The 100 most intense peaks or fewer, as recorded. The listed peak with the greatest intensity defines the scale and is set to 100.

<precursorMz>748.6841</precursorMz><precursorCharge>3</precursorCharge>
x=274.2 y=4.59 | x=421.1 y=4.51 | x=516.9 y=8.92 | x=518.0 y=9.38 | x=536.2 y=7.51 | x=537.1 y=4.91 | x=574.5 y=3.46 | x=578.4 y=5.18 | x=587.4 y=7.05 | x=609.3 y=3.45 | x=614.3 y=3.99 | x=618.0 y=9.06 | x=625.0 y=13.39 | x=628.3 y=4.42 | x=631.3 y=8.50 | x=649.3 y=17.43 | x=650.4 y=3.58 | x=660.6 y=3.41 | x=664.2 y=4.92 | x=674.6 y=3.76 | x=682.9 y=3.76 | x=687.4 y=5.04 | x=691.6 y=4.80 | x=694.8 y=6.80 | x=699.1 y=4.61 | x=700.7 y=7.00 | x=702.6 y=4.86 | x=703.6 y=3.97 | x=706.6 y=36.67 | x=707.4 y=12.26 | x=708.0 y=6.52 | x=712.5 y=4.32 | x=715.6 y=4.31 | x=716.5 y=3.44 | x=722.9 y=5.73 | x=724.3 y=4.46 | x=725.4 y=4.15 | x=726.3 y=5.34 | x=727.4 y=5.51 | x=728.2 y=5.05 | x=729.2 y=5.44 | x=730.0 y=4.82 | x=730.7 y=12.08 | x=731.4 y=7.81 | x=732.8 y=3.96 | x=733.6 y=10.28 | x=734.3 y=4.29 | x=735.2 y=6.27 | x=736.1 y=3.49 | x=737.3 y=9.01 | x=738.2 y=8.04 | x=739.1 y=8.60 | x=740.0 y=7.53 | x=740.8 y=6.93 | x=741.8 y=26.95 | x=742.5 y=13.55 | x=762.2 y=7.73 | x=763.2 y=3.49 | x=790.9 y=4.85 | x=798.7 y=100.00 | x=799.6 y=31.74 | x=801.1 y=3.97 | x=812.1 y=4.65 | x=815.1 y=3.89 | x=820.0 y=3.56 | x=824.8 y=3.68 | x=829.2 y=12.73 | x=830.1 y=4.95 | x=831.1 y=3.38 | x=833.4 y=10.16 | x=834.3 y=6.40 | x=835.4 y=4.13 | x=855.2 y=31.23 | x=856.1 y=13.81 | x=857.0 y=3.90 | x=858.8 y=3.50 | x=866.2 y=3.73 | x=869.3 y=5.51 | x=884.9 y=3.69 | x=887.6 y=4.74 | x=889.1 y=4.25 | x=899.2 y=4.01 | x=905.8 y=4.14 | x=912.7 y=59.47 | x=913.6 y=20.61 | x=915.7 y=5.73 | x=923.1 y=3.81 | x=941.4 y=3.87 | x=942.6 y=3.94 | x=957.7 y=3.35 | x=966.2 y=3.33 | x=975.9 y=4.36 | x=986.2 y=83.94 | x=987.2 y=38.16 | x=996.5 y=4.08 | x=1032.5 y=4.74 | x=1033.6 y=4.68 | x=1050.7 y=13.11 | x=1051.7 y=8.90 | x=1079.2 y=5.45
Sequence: SGEFDIIAYTDPELDMGDKK, 99%
Modifications: none | Chemical formula: C98H150N22O36S | Calculated mass: 2243.0304 Da | Mass error: +0.0 ppm | Share of listed intensity explained: 46% | Cleavages seen: 10 of 19 | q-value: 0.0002 | Protein match: Histone-lysine N-methyltransferase 2C (KMT2C, Q8NEZ4) | Protein positions: 2751-2770 | Order taken from the database: S1-G2, T10-D11, P12-D15, M16-K20
Assignments: y(14)^2 798.7; y(17)^2 986.2; y(16)^2 912.7; y(12)^2 706.6; y(15)^2 855.2; y(13)^2 741.8; b(6) 649.3; y(11)^2 625.0; y(18)^2 1050.7; b(8) 833.4; y(9)^2 516.9; b(6)-H2O 631.3; b(5) 536.2; b(8) 13C 834.3; y(5) 578.4; y(9) 1032.5; b(3) 274.2; b(4) 421.1; b(9) 996.5; b(6) 13C 650.4

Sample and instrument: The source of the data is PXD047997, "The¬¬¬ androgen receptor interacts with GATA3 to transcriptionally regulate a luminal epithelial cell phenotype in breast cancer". Species: Homo sapiens. The sample: material: breast cancer cell line chromatin; extract: chromatin immunoprecipitation (RIME). The protease used was trypsin. Acquisition: CID on LTQ Orbitrap Velos. MS2 resolution: low (0.5 m/z tolerance).